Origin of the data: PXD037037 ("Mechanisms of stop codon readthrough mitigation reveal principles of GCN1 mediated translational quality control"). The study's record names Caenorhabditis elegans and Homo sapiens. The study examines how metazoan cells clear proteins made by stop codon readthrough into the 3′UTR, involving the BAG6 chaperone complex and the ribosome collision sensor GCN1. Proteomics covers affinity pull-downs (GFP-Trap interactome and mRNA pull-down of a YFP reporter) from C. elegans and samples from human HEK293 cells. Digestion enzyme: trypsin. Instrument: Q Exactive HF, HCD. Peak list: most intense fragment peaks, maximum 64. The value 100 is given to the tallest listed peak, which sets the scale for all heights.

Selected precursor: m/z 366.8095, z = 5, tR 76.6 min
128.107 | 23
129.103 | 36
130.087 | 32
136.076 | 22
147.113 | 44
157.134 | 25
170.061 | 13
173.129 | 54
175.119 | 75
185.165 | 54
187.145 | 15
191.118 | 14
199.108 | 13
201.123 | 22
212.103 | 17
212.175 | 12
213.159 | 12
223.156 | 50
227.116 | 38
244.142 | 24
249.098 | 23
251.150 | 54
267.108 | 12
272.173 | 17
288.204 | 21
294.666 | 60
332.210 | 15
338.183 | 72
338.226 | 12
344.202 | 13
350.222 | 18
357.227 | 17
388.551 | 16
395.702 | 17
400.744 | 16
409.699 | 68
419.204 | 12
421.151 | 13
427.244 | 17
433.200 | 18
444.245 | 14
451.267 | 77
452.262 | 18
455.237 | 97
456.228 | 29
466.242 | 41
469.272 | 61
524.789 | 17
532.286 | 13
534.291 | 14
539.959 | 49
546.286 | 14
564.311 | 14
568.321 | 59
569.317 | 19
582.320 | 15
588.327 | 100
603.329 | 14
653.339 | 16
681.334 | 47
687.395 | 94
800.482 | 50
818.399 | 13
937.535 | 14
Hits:
- VLSRPNPEHLVHIYR, 0.99
Explained intensity: 60%
Bond coverage: 9 of 14
Observed mass: 1829.011 Da
Peaks accounted for:
mz,ion
136.076,Imm-Y
173.129,int(LS-CO)
175.119,y1
185.165,a2
201.123,int(LS)
212.103,int(PN)
213.159,b2
223.156,int(HL-CO)
244.142,int(SR)
249.098,int(EH-H2O)
251.150,int(HL)
267.108,int(EH)
294.666,y4^2
338.183,y2
344.202,y5^2
350.222,int(HLV)
357.227,int(LSR)
388.551,y9^3
400.744,y6^2
451.267,y3
455.237,int(SRPN)
469.272,y7^2
524.789,y8-H2O^2
539.959,y13^3
582.320,y9^2
588.327,y4
687.395,y5
800.482,y6
937.535,y7